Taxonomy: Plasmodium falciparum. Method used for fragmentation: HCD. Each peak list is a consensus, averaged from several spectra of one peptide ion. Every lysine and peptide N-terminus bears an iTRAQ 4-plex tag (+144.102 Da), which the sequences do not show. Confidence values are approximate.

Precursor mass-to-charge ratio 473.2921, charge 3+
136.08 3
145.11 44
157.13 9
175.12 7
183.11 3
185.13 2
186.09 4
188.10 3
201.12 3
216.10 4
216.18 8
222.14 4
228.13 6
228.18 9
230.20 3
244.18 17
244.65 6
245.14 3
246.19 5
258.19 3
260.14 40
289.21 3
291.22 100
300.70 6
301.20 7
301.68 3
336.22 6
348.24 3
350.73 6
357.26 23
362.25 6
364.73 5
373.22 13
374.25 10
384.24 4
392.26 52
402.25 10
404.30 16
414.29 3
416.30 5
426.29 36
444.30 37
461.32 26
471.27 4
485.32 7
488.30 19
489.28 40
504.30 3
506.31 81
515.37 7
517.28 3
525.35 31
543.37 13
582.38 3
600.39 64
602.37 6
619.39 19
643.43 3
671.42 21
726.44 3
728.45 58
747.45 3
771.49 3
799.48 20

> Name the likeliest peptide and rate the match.
VLSVGAGAINTK 0.99

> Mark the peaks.
whole tag	145.11
int. AI-CO	157.13
int. LS-H2O	183.11
int. AI	185.13
int. GAG	186.09
int. NT-CO	188.10
int. LS	201.12
int. NT	216.10
a1	216.18
int. IN	228.13
b1	244.18
y3-H2O++	244.65
y3-NH3++	245.14
y1	291.22
y4-NH3++	301.68
b2	357.26
y2-H2O	374.25
y2	392.26
a3	416.30
b3-H2O	426.29
b3	444.30
y3-H2O	488.30
y3-NH3	489.28
y3	506.31
a4	515.37
b4-H2O	525.35
b4	543.37
b5-H2O	582.38
b5	600.39
y4-NH3	602.37
y4	619.39
a6	643.43
b6	671.42
b7	728.45
y6	747.45
a8	771.49
b8	799.48

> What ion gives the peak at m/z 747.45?
Assignment for m/z 747.45: y6, i.e. the last 6 residues (GAINTK), charge 1+.

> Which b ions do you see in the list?
b1, b2, b3, b4, b5, b6, b7 and b8.

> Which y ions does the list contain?
y1, y2, y3, y4 and y6.